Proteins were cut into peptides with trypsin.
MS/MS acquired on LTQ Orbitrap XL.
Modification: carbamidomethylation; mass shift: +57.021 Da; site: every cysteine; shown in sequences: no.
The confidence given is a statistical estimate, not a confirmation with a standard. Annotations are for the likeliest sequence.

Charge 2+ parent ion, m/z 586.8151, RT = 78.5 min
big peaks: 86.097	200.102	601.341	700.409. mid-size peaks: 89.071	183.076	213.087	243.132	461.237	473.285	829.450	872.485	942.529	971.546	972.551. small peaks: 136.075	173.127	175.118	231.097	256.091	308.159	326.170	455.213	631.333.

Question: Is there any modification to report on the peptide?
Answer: The answer is no.

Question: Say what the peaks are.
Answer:
imm L/I: 86.10
y1: 175.12
QA internal: 200.10
b2-H2O: 213.09
b2: 231.10
LE internal: 243.13
b3-H2O: 326.17
b4-H2O: 455.21
y4: 473.29
y5: 601.34
y6: 700.41
y7: 829.45
y8: 942.53

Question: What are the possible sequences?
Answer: ETLEVQAQVR, probability 0.99